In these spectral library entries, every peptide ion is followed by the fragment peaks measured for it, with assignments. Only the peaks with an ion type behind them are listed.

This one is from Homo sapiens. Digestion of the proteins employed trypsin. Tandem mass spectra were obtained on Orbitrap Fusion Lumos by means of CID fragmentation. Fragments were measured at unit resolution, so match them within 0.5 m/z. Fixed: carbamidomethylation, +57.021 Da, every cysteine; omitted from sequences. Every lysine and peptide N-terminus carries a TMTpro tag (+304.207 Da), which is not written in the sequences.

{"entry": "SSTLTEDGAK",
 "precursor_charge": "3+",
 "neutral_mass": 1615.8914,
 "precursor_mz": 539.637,
 "peak_list": [[397.77,6.2,"b5(2+)"],[412.43,2.5,"y5(2+)"],[451.39,74.8,"y1"],[452.21,3.2,"y1+i"],[519.69,9.1,"b7(2+) or y7(2+)"],[522.37,13.3,"y2"],[523.47,3.2,"y2+i"],[533.72,28.0,"parent-H2O(3+)"],[548.24,13.2,"b8(2+)"],[574.98,20.2,"b9-H2O(2+)"],[579.43,9.8,"y3"],[583.99,100.0,"b9(2+)"],[923.53,14.2,"b6"]]}
Estimated confidence: secure

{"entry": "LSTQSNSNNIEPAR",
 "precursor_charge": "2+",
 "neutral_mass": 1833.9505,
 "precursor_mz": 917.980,
 "peak_list": [[326.40,2.5,"y3-NH3"],[343.37,22.9,"y3"],[390.56,4.7,"a1"],[418.37,24.5,"b1"],[454.31,3.0,"y4-H2O"],[472.32,6.3,"y4"],[505.46,8.2,"b2"],[585.49,4.3,"y5"],[588.32,2.2,"b3-H2O"],[606.45,5.8,"b3"],[699.34,5.7,"y6"],[706.44,2.4,"a4"],[716.35,3.0,"b4-H2O"],[734.53,14.2,"b4"],[813.32,4.7,"y7"],[821.43,5.5,"b5"],[909.41,100.0,"parent-H2O(2+)"],[935.56,6.2,"b6"],[1014.44,8.0,"y9"],[1022.48,2.3,"b7"],[1101.64,19.0,"y10"],[1136.59,2.7,"b8"],[1229.46,7.7,"y11"],[1250.79,8.5,"b9"],[1330.59,10.8,"y12"],[1331.47,4.2,"y12+i"],[1346.71,2.9,"b10-NH3"],[1363.83,15.4,"b10"],[1417.70,53.8,"y13"],[1418.59,13.4,"y13+i"],[1475.85,3.5,"b11-NH3"],[1492.77,38.8,"b11"],[1493.84,14.4,"b11+i"],[1660.83,8.0,"b13"],[1661.97,5.0,"b13+i"]]}
Estimated confidence: secure